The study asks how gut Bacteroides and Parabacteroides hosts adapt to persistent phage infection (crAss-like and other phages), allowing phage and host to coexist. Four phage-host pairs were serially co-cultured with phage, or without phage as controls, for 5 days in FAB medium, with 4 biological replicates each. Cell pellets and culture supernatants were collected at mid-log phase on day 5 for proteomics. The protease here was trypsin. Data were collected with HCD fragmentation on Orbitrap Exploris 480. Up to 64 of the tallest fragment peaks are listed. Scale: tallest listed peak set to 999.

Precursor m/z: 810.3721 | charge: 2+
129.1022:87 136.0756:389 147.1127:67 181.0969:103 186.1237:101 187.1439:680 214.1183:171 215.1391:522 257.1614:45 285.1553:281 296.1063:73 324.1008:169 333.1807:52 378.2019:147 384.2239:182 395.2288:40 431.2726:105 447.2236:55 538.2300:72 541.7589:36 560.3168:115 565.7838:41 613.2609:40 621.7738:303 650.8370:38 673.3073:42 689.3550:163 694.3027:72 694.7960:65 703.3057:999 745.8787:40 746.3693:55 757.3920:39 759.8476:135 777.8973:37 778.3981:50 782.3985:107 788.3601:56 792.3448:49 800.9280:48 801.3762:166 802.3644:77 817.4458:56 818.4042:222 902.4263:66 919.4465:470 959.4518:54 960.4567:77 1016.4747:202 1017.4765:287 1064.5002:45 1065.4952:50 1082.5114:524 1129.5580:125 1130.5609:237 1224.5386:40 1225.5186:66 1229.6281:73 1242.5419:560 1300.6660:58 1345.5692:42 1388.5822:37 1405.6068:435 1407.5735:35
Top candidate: TLYC(+57.02)YTEEERQK, probability 50% / TIYC(+57.02)YTEEERQK, probability 50%
These differ only by I and L, which have the same mass.
Measured neutral mass: 1618.730 Da
Assignments for the leading candidate: y1-H2O (129.1022) | immonium Y (136.0756) | y1 (147.1127) | a2 (187.1439) | b2 (215.1391) | y2-H2O (257.1614) | YC(+57.02)-CO internal (296.1063) | YC(+57.02) internal (324.1008) | b3 (378.2019) | y3 (431.2726) | b4 (538.2300) | y8 2+ (541.7589) | y4 (560.3168) | y9-NH3 2+ (613.2609) | y9 2+ (621.7738) | y5 (689.3550) | y10-H2O 2+ (694.3027) | y10-NH3 2+ (694.7960) | y10 2+ (703.3057) | y11 2+ (759.8476) | y6 (818.4042) | y7-NH3 (902.4263) | y7 (919.4465) | y8-H2O (1064.5002) | y8-H2O isotope (1065.4952) | y8 (1082.5114) | y9-H2O (1224.5386) | y9-NH3 (1225.5186) | y9 (1242.5419) | b10 (1345.5692) | y10-NH3 (1388.5822) | y10 (1405.6068)